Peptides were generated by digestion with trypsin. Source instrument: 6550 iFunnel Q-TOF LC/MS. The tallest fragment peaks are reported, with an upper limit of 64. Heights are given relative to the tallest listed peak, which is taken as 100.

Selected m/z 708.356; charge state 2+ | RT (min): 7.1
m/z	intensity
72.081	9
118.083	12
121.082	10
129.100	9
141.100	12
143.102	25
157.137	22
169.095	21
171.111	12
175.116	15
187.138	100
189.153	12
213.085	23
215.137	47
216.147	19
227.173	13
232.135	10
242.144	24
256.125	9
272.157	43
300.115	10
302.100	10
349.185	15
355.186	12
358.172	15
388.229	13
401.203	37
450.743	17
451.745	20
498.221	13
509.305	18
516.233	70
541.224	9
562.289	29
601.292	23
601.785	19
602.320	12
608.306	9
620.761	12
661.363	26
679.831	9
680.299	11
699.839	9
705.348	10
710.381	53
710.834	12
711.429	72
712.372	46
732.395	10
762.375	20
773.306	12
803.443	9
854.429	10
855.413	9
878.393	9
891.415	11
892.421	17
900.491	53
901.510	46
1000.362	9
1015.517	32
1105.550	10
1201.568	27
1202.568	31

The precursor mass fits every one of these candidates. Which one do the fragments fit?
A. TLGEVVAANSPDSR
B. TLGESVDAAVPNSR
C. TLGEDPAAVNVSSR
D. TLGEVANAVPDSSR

C, TLGEDPAAVNVSSR. Matched b and y ions: 7 for A, 7 for B, 16 for C and 8 for D.

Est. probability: 99%
Peak identities: {"b5": 516.233, "y9": 900.491, "b2": 215.137, "b3": 272.157, "b4": 401.203, "y10": 1015.517, "y12 13C": 1202.568, "y5": 562.289, "y12": 1201.568, "y6": 661.363, "y12(2+)": 601.292, "y9(2+)": 450.743, "y3": 349.185, "y1": 175.116, "b5-H2O": 498.221, "y7": 732.395, "b9": 854.429, "internal GED": 302.100, "parent-NH3(2+)": 699.839, "imm. V": 72.081, "y8": 803.443}